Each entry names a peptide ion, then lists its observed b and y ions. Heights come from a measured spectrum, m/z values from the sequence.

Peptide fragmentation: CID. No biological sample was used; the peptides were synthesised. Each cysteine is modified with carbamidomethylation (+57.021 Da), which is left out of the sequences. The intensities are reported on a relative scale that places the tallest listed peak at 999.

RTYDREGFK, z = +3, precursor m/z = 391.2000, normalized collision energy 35
147.113 70 y1
258.156 20 b2
294.181 10 y2
318.677 260 y5²⁺
346.677 80 b5²⁺
351.203 360 y3
376.190 130 y6²⁺
411.199 70 b6²⁺
421.219 30 b3
439.709 210 b7²⁺
457.722 40 y7²⁺
480.245 40 y4
508.246 40 y8²⁺
513.244 999 b8²⁺
536.246 190 b4

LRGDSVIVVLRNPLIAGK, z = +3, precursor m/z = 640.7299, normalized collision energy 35
204.134 60 y2
270.192 30 b2
275.171 170 y3
314.674 20 b6²⁺
327.214 10 b3
371.216 10 b7²⁺
388.255 70 y4
420.751 40 b8²⁺
442.241 130 b4
470.285 30 b9²⁺
491.314 30 y9²⁺
501.340 20 y5
526.827 20 b10²⁺
529.273 30 b5
540.848 100 y10²⁺
590.382 60 y11²⁺
598.392 100 y6
604.877 160 b11²⁺
628.341 150 b6
661.899 280 b12²⁺
696.458 30 y13²⁺
710.425 40 b13²⁺
712.435 80 y7
739.974 140 y14²⁺
741.425 140 b7
766.967 509 b14²⁺
797.488 20 y15²⁺
823.509 799 b15²⁺
825.999 120 y16²⁺
840.494 100 b8
859.028 999 b16²⁺
868.536 50 y8
887.539 360 b17²⁺
904.049 10 y17²⁺
939.562 40 b9
981.620 40 y9
1052.646 10 b10
1080.689 70 y10
1179.757 20 y11

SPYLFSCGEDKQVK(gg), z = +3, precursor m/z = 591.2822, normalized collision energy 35
180.616 20 y2²⁺
185.092 70 b2
244.645 30 y3²⁺
261.156 739 y1
308.692 30 y4²⁺
348.155 270 b3
360.224 130 y2
366.206 50 y5²⁺
430.727 30 y6²⁺
459.238 80 y7²⁺
461.239 290 b4
488.283 100 y3
539.253 190 y8²⁺
582.769 470 y9²⁺
608.308 210 b5
616.378 80 y4
642.782 40 b11²⁺
656.304 999 y10²⁺
695.340 90 b6
706.811 529 b12²⁺
712.846 410 y11²⁺
731.405 200 y5
756.345 310 b13²⁺
794.377 599 y12²⁺
842.904 60 y13²⁺
855.371 40 b7
860.447 50 y6
912.392 30 b8
917.469 70 y7
1041.435 40 b9
1077.499 10 y8
1156.462 30 b10
1164.531 70 y9
1284.557 60 b11
1412.615 20 b12

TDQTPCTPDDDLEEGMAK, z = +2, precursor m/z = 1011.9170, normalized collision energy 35
345.140 40 b3
406.212 50 y4
446.188 240 b4
535.254 70 y5
660.785 10 y12²⁺
664.297 70 y6
703.272 40 b6
740.800 20 y13²⁺
777.381 60 y7
789.327 999 y14²⁺
804.319 160 b7
839.850 270 y15²⁺
892.408 90 y8
903.880 160 y16²⁺
1122.462 10 y10
1131.426 30 b10
1219.515 749 y11
1246.453 20 b11
1320.562 170 y12
1359.537 10 b12
1480.593 30 y13
1488.579 20 b13
1577.646 769 y14
1617.622 20 b14
1678.693 40 y15
1805.684 20 b16
1806.752 30 y16
1876.721 10 b17

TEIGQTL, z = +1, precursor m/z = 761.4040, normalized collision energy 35
231.098 50 b2
233.150 30 y2
344.182 130 b3
361.208 70 y3
401.203 70 b4
418.230 140 y4
529.262 639 b5
531.314 999 y5
630.309 849 b6

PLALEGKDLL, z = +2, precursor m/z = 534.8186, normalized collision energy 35
211.144 340 b2
245.186 180 y2
282.181 420 b3
355.216 10 b7²⁺
394.232 40 y7²⁺
395.265 260 b4
412.729 450 b8²⁺
429.750 30 y8²⁺
469.271 869 b9²⁺
486.292 40 y9²⁺
488.308 60 y4
524.308 350 b5
545.329 380 y5
581.329 40 b6
674.372 420 y6
709.424 120 b7
787.456 390 y7
824.451 470 b8
858.493 999 y8
937.535 569 b9
971.577 90 y9

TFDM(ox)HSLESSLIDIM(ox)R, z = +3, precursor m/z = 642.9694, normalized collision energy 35
249.123 20 b2
322.154 40 y2
332.178 50 y5²⁺
388.720 40 y6²⁺
432.236 20 y7²⁺
435.238 110 y3
475.752 50 y8²⁺
489.205 90 b8²⁺
511.186 70 b4
532.721 80 b9²⁺
540.274 30 y9²⁺
550.265 659 y4
576.237 230 b10²⁺
596.816 30 y10²⁺
632.779 579 b11²⁺
663.349 999 y5
689.321 260 b12²⁺
708.861 10 y12²⁺
735.277 10 b6
746.835 110 b13²⁺
776.433 150 y6
782.379 30 y13²⁺
803.377 50 b14²⁺
839.892 130 y14²⁺
848.361 30 b7
863.466 70 y7
876.895 60 b15²⁺
913.427 40 y15²⁺
950.498 50 y8
977.403 60 b8
1064.435 20 b9
1151.467 30 b10
1264.551 30 b11

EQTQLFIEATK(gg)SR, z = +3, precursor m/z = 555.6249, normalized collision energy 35
175.119 20 y1
252.648 40 y3²⁺
258.108 20 b2
262.151 140 y2
303.172 80 y4²⁺
338.690 170 y5²⁺
403.212 190 y6²⁺
459.754 519 y7²⁺
487.215 20 b4
504.289 120 y3
533.288 999 y8²⁺
589.830 549 y9²⁺
600.299 30 b5
605.337 140 y4
653.859 270 y10²⁺
676.374 180 y5
702.362 30 b11²⁺
704.383 789 y11²⁺
747.367 50 b6
768.412 10 y12²⁺
805.416 110 y6
860.451 20 b7
918.500 30 y7